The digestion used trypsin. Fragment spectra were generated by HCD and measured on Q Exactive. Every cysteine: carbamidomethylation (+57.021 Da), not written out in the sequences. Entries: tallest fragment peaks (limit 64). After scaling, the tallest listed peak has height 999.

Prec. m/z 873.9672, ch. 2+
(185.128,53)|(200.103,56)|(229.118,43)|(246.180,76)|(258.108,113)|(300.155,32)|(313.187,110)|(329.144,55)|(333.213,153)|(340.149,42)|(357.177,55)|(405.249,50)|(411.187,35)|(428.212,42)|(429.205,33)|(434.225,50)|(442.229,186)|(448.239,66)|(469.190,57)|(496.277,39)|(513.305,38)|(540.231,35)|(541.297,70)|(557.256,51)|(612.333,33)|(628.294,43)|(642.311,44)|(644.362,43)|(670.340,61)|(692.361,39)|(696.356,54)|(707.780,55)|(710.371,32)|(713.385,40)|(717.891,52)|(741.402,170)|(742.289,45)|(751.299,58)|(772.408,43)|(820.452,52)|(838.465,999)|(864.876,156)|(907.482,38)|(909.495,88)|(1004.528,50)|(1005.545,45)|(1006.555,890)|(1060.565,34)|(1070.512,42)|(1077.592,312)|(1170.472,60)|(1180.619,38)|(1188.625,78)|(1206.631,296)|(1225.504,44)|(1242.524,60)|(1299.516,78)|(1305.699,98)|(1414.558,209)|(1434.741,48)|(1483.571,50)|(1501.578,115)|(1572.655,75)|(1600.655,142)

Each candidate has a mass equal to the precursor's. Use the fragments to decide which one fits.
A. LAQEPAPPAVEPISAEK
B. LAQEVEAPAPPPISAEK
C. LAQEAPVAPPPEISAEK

Option: B; peptide: LAQEVEAPAPPPISAEK. The counts of b and y ions that match are 8 for A, 15 for B and 7 for C.

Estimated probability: 99%
What each peak is:
185.128 b(2)
200.103 internal AQ
229.118 internal EV
258.108 internal QE
300.155 internal VEA
313.187 b(3)
329.144 internal AQE
357.177 internal QEV
405.249 internal PPPI
428.212 internal AQEV
434.225 y(4)
442.229 b(4)
513.305 a(5)
541.297 b(5)
644.362 y(6)
670.340 b(6)
741.402 y(7)
820.452 y(8)-H2O
838.465 y(8)
909.495 y(9)
1006.555 y(10)
1060.565 y(11)-NH3
1077.592 y(11)
1188.625 y(12)-H2O
1206.631 y(12)
1305.699 y(13)
1434.741 y(14)